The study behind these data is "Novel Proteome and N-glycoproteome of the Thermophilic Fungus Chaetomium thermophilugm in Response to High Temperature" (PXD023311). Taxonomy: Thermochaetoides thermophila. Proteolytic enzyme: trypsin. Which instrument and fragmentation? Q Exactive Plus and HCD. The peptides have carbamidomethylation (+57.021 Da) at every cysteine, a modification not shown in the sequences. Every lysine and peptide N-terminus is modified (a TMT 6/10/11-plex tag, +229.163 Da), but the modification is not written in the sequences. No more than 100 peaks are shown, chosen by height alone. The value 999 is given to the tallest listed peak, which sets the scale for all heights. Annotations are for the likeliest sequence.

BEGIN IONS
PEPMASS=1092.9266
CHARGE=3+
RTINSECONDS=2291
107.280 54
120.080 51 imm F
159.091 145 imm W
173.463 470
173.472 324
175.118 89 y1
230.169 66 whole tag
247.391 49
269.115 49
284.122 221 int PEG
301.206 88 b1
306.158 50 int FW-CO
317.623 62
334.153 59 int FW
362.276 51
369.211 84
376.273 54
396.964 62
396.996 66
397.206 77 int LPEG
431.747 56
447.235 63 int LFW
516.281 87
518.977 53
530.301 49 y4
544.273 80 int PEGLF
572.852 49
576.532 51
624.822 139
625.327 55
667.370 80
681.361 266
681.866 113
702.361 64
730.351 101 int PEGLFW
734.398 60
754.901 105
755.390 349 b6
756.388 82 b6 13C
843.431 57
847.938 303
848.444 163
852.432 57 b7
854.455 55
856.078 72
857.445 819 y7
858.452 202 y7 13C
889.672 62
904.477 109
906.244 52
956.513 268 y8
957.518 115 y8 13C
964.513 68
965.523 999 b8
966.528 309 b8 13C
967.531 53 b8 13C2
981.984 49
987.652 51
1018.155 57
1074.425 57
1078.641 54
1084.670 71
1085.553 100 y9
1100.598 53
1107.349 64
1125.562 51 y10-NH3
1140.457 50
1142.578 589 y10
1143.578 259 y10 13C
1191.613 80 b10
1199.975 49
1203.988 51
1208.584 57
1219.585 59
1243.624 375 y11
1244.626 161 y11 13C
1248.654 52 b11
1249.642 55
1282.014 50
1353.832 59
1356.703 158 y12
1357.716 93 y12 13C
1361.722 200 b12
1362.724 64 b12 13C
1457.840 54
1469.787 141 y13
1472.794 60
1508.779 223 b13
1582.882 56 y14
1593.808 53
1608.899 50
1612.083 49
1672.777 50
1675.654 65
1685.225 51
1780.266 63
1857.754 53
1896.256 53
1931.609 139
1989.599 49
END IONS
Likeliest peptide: APGGNEPLPEGLFWLLLTGEVPTEQQVR
P(correct): 0.90
Modifications: only the fixed ones
Elemental formula: C147[13C]4H235N36[15N]O44
Precursor error: +5.7 ppm
Matched intensity: 58%
Cleavages seen: 18 of 27
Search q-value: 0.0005
Taxon: Chaetomium thermophilum
Order not shown by the fragments: P2-E6, P9-E10, P22-E24, Q25-V27